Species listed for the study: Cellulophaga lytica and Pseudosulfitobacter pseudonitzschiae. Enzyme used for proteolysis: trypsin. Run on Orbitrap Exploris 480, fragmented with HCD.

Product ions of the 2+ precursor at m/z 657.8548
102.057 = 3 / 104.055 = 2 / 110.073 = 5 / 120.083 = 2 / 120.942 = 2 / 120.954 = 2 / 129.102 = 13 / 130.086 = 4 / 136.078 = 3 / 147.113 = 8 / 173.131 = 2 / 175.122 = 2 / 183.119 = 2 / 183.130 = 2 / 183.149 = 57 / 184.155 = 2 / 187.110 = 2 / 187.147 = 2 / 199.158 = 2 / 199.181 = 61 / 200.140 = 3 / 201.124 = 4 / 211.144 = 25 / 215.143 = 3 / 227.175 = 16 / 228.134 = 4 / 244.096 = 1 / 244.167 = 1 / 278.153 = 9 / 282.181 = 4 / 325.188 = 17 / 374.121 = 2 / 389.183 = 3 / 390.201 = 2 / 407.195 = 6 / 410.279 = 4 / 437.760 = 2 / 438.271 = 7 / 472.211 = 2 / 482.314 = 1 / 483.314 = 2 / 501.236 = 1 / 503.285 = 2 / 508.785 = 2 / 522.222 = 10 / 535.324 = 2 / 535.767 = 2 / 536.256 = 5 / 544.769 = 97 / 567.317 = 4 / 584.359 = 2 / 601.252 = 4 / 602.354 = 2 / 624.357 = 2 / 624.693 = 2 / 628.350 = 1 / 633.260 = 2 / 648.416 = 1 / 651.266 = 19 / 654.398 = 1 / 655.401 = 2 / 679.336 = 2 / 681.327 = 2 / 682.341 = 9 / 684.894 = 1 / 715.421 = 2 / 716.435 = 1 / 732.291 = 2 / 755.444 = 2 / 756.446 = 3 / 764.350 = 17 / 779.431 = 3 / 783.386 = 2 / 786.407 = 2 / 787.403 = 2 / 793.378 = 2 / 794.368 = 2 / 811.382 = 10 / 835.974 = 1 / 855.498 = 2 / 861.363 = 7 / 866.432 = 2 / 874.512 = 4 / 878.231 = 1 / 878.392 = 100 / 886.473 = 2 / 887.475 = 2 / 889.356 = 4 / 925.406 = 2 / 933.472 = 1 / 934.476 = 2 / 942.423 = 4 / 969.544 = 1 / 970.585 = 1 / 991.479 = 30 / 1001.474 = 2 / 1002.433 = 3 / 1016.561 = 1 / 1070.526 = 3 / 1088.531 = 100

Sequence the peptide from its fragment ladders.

The precursor is at m/z 657.8548, its charge is 2+, and its neutral mass is 1313.695 Da.

Reading from the C-terminal end, the y series starts at water plus a proton (19.018):
y1 147.113: +128.095 = K
y2 278.153: +131.040 = M
y3 407.195: +129.042 = E
y4 522.222: +115.027 = D
y5 651.266: +129.044 = E
y6 764.350: +113.084 = L/I
y7 878.392: +114.042 = N
y8 991.479: +113.087 = L/I
y9 1088.531: +97.052 = P
What remains between the final y ion and the whole peptide (MH+)? 226.17 = a mass that would fit L/I + L/I

These steps get as far as (226.17 Da)PLNLEDEMK, leaving the gaps open. L is written for L/I.

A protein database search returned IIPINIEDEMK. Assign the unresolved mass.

Gap 226.17 -> II (226.168)
Calculated mass 1313.690 Da; observed 1313.695 Da.

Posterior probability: 99%
Ions assigned:
m/z 878.392: y7
m/z 1088.531: y9
m/z 544.769: y9^2
m/z 199.181: a2
m/z 183.149: int IP-CO
m/z 991.479: y8
m/z 211.144: int IP
m/z 651.266: y5
m/z 764.350: y6
m/z 325.188: int PIN
m/z 227.175: b2
m/z 129.102: y1-H2O
m/z 522.222: y4
m/z 278.153: y2
m/z 682.341: int PINIED
m/z 147.113: y1
m/z 861.363: y7-NH3
m/z 438.271: int IPIN
m/z 407.195: y3
m/z 536.256: y9-NH3^2
m/z 567.317: int PINIE
m/z 228.134: int IN
m/z 130.086: y1-NH3
m/z 389.183: y3-H2O
m/z 200.140: int IN-CO
m/z 1070.526: y9-H2O
m/z 184.155: int IP-CO+i
m/z 104.055: Imm-M
m/z 535.767: y9-H2O^2
m/z 633.260: y5-H2O
m/z 374.121: int EDE